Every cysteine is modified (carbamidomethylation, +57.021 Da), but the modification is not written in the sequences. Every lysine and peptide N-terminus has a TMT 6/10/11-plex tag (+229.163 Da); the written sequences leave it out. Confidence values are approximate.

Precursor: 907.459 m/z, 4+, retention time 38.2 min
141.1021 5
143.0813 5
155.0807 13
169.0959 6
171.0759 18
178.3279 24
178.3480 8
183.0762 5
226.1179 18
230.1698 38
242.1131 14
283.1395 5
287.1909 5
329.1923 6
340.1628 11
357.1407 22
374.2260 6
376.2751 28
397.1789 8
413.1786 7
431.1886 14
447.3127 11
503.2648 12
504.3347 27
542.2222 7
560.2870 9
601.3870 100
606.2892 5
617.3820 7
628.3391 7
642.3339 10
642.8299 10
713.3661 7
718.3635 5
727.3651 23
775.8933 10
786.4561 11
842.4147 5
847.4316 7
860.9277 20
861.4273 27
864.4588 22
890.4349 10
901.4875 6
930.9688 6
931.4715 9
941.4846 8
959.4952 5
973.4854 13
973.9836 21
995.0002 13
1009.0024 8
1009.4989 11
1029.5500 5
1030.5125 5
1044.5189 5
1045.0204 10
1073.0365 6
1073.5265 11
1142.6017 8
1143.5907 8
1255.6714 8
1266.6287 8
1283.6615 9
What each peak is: 376.28 y1 +K, 447.31 y2 +A, 504.33 y3 +G, 601.39 y4 +P, 1255.67 y11, 628.34 y11^2+, 287.19 b1 +G, 718.36 b13^2+, 560.29 b10-NH3^2+, 226.12 internal GPA, 242.11 internal PGS, 283.14 internal QGP, 357.14 internal GEP(+15.99)G, 230.17 intact tag
Likeliest peptide: GPEGAQGPRGEP(+15.99)GTPGSPGPAGASGNPGTDGIPGAK
Certainty: 15%
Other possibilities: GP(+15.99)EGAQGPRGEPGTPGSPGPAGASGNPGTDGIPGAK - 10%
The fragments leave the site open.
Measured neutral mass: 3625.807 Da

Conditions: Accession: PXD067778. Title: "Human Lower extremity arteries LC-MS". The sample was sourced from Homo sapiens. Protease for the digest: trypsin. Instrument: TripleTOF 5600; fragmentation: HCD.